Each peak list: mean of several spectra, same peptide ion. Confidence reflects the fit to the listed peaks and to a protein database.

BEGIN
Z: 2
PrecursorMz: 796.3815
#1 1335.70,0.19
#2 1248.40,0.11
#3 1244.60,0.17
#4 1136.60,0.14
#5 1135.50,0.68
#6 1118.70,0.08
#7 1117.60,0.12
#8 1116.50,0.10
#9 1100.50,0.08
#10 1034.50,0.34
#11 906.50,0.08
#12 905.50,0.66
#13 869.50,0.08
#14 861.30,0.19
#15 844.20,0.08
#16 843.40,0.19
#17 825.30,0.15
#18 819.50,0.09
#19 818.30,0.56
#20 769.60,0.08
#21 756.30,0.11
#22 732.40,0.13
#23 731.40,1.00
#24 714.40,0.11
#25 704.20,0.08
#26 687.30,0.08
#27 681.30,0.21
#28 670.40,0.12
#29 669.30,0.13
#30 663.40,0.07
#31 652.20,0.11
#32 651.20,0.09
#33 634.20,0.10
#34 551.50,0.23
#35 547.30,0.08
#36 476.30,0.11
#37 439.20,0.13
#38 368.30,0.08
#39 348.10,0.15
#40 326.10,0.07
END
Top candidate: NAASITESSPSAQSNK
Conf.: firm, 99%
Alternatives: nothing close
Modifications: none; Chemical formula: C63H106N20O28; Cleavages seen: 12 of 15; Organism: Schizosaccharomyces pombe; Residues whose order the peaks leave open: N1-A2, S14-K16
Fragment ions: b4-H2O = 326.10; y3 = 348.10; b5-H2O = 439.20; y4 = 476.30; y5 = 547.30; y6 = 634.20; b7-H2O = 669.30; b7 = 687.30; y14(2+) = 704.20; y7-NH3 = 714.40; y7 = 731.40; y7 13C = 732.40; b8-H2O = 756.30; y8 = 818.30; b9-H2O = 843.40; b9 = 861.30; y9 = 905.50; y9 13C = 906.50; y10 = 1034.50; b12 = 1116.50; y11-H2O = 1117.60; y11-H2O 13C = 1118.70; y11 = 1135.50; y11 13C = 1136.60; b13 = 1244.60; y12 = 1248.40; y13 = 1335.70

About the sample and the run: The sample analysed here came from Schizosaccharomyces pombe. For these spectra the fragmentation method was CID. Low-resolution MS/MS; allow 0.5 m/z on fragment masses.